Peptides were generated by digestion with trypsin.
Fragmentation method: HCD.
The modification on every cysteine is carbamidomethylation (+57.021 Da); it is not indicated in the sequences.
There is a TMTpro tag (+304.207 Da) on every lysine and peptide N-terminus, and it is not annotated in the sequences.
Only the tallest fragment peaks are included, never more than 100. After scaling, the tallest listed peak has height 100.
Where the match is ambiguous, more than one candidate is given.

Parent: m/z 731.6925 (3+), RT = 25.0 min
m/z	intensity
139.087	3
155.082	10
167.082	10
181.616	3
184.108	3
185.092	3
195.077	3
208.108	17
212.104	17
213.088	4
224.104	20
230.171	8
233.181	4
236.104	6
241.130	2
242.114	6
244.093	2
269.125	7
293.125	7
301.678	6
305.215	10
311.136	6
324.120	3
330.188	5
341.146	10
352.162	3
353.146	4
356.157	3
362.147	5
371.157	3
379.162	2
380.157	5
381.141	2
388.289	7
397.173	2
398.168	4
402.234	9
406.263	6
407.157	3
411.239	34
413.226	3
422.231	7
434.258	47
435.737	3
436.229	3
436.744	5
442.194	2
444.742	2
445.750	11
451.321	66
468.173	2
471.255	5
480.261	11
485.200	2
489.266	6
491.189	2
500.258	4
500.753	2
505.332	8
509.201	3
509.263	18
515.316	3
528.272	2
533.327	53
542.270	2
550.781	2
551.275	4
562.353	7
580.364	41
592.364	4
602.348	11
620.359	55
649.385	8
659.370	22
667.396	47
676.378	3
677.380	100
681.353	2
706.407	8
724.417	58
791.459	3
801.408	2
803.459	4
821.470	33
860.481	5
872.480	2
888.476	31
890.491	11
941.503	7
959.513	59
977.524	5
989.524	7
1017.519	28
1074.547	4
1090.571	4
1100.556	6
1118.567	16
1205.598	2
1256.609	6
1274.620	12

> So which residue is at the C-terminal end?
K, lysine.

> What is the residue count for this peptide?
Residue count: 15.

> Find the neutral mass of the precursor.
The neutral mass is 2192.056 Da, from (m/z − 1.00728) × 3.

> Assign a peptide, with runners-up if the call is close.
EVSGPNETSS(+79.97)PGSEK
Confidence: high, 99%

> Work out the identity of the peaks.
| m/z | ion |
|---|---|
| 677.380 | b4 |
| 451.321 | y1 |
| 724.417 | y4 |
| 620.359 | b3 |
| 533.327 | b2 |
| 667.396 | y3 |
| 434.258 | b1 |
| 580.364 | y2 |
| 411.239 | y5 2+ |
| 821.470 | y5 |
| 888.476 | b6 |
| 1017.519 | b7 |
| 659.370 | b4-H2O |
| 224.104 | int SGP-H2O |
| 212.104 | int PN |
| 1118.567 | b8 |
| 1274.620 | b10-H3PO4 |
| 602.348 | b3-H2O |
| 445.750 | y6-H3PO4 2+ |
| 890.491 | y6-H3PO4 |
| 305.215 | whole tag |
| 341.146 | int PNE |
| 155.082 | int GP |
| 402.234 | y5-H2O 2+ |
| 706.407 | y4-H2O |
| 649.385 | y3-H2O |
| 505.332 | a2 |
| 562.353 | y2-H2O |
| 989.524 | a7 |
| 269.125 | int GPN |
| 489.266 | y7-H3PO4 2+ |
| 242.114 | int SGP |
| 1100.556 | b8-H2O |
| 406.263 | a1 |
| 977.524 | y7-H3PO4 |
| 860.481 | a6 |
| 398.168 | int GPNE |
| 1090.571 | a8 |
| 592.364 | a3 |
| 803.459 | y5-H2O |
| 371.157 | int PGSE |
| 356.157 | int SGPN |
| 184.108 | int PN-CO |
| 515.316 | b2-H2O |
| 244.093 | int NE |
| 1205.598 | b9 |
| 442.194 | int PNET |

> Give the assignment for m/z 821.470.
That peak, m/z 821.470, is y5: the last 5 residues (PGSEK), charge 1+.

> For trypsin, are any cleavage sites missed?
It has none.